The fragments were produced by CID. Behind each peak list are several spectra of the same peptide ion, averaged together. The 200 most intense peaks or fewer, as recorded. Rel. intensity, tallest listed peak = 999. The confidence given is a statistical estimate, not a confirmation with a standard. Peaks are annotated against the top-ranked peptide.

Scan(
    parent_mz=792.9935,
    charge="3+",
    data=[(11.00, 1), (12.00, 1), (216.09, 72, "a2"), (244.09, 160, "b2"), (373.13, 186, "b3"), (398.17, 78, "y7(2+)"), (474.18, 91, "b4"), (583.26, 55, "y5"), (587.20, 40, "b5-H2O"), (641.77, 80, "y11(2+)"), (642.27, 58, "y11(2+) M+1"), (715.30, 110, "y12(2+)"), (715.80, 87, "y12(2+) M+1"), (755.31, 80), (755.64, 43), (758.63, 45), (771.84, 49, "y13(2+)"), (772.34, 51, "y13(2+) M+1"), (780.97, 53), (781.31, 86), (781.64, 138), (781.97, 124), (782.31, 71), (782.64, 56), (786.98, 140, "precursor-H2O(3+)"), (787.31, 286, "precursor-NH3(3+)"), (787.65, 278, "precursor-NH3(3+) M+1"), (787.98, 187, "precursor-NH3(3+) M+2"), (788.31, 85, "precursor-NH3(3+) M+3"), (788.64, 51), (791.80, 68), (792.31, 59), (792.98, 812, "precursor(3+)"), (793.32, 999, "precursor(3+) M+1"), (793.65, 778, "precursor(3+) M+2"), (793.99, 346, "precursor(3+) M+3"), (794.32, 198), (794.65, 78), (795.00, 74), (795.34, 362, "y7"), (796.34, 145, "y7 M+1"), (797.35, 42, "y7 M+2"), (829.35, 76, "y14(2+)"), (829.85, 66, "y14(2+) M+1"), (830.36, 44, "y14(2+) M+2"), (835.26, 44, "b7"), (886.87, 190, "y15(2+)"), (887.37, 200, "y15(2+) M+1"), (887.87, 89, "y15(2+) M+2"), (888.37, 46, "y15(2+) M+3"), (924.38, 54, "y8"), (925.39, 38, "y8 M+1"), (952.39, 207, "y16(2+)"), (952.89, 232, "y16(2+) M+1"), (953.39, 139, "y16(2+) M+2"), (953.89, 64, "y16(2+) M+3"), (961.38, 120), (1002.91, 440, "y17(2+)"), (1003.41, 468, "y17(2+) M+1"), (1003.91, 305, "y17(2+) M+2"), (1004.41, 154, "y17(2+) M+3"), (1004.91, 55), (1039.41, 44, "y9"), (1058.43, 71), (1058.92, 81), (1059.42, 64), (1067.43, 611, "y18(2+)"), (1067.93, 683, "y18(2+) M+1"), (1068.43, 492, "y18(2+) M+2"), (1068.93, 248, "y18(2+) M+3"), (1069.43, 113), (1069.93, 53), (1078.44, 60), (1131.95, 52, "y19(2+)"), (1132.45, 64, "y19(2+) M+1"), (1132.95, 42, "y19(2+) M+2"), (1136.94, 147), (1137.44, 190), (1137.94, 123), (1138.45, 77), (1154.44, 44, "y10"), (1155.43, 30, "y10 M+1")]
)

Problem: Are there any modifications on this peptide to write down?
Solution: Nope.

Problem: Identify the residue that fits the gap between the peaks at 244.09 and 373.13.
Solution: The step is 129.04; glutamate (E) has residue mass 129.04 and matches it.

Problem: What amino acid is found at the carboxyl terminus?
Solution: Lysine (K).

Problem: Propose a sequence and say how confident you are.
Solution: NEETMDDIFKDDEPDSYADK - firm

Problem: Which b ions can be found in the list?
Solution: b2, b3, b4 and b7.

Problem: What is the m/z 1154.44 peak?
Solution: The signal at m/z 1154.44 corresponds to y10, namely the last 10 residues (DDEPDSYADK), charge 1+.

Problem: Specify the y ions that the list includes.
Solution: y5, y7, y8, y9, y10, y11, y12, y13, y14, y15, y16, y17, y18 and y19.